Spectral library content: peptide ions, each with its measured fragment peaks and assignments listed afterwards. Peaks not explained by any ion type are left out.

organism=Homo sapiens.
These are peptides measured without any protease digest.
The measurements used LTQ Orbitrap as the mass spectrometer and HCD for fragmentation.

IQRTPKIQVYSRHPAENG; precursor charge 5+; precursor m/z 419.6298
110.071 48 imm. H
136.075 21 imm. Y
173.055 7 y2-NH3
242.149 11 b2
298.138 12 internal-PAE
353.719 5 b6-H2O 2+
362.725 12 b6 2+
398.250 5 b3
407.201 7 internal-YSR
410.262 11 b7-H2O 2+
470.186 8 y5-NH3
474.783 6 b8-NH3 2+
483.300 14 b8 2+
490.954 22 b12 3+
506.271 6 internal-VYSR
532.830 8 b9 2+
536.641 100 b13 3+
544.261 8 internal-YSRH
568.991 6 b14 3+
569.326 7 b14 3+ 13C
592.671 11 b15 3+
724.444 22 b6
735.928 39 b12 2+
804.457 10 b13 2+
837.529 4 b7
Probability correct: 0.99

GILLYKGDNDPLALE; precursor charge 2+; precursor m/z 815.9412
136.075 21 imm. Y
143.117 22 a2
148.060 25 y1
157.133 27 internal-LA-CO
171.112 18 b2
183.149 20 internal-PL-CO
185.128 22 internal-LA
211.143 20 internal-PL
243.133 8 y2-H2O
261.143 53 y2
282.180 16 internal-PLA
284.195 55 b3
292.165 10 internal-YK
332.179 8 y3
397.279 15 b4
532.347 6 a5
536.773 8 b10-NH3 2+
542.318 8 y5
545.281 8 b10 2+
560.344 5 b5
585.295 5 b11-NH3 2+
593.806 37 b11 2+
1071.530 19 y10
1089.550 100 b10
1186.616 7 b11
1234.583 6 y11
1299.691 11 b12
1353.697 7 b13-NH3
1370.724 16 b13
Probability correct: 0.99